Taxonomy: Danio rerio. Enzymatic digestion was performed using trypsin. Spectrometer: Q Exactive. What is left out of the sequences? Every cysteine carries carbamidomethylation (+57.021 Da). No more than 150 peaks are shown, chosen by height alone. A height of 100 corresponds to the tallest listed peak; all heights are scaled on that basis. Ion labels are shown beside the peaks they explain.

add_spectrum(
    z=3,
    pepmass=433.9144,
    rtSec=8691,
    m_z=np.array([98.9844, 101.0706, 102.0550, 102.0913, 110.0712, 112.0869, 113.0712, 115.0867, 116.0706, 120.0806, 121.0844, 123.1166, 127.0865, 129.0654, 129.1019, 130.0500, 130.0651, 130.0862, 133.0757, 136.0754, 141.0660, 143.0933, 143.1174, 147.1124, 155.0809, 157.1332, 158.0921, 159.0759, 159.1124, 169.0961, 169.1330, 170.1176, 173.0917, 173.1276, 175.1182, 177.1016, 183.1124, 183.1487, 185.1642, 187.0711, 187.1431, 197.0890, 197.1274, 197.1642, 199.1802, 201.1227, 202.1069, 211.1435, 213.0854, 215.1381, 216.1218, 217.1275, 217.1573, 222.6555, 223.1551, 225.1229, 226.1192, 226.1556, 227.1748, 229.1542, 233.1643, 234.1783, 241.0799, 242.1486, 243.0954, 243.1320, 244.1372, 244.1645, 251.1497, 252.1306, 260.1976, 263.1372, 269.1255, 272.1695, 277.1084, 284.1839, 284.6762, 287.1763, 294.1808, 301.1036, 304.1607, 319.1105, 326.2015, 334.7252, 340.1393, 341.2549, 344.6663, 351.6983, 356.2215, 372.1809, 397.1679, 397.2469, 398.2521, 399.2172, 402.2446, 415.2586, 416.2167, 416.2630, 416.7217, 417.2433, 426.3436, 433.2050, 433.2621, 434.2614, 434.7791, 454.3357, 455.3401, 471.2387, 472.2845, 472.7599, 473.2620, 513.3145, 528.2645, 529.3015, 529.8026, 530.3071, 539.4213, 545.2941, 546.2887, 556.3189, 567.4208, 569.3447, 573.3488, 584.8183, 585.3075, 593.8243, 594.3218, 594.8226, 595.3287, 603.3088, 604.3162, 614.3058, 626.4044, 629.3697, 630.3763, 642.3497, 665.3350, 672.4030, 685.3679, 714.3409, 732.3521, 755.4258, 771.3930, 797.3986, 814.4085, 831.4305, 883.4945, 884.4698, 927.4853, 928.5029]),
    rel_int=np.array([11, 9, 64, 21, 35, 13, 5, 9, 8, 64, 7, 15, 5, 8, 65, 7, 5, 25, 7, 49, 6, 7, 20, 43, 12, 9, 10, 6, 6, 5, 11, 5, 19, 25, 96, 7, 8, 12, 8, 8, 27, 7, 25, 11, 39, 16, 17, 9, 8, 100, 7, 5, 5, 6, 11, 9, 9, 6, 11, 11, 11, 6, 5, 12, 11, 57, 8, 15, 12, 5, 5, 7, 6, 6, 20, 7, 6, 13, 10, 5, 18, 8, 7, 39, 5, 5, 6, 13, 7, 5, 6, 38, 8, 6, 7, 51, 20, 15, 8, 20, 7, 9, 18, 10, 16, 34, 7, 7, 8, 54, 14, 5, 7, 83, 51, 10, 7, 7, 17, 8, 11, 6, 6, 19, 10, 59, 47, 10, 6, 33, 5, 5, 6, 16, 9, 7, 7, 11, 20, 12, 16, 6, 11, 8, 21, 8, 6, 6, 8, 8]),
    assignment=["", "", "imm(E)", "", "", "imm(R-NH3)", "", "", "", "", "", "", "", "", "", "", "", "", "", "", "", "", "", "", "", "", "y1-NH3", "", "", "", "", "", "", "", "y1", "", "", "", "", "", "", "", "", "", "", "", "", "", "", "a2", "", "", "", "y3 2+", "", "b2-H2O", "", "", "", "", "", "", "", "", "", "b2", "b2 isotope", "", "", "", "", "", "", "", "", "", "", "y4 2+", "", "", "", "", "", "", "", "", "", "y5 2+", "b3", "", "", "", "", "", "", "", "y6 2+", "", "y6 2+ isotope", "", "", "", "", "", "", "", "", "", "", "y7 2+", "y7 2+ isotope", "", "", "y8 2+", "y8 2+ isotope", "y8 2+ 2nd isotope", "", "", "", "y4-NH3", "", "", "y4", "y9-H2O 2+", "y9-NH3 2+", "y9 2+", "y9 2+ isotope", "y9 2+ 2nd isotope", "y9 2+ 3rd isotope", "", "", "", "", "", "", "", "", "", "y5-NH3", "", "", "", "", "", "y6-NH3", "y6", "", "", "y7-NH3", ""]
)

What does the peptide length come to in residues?
Its length is 10 residues.

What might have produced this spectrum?
IELLEEELRR (confidence 0.99)
Likely interfering peptide: KLVILEGELER (3+), giving 304.1607 -> y2, 341.2549 -> b3, 417.2433 -> y3, 454.3357 -> b4, 546.2887 -> y4, 567.4208 -> b5, 603.3088 -> y5, 732.3521 -> y6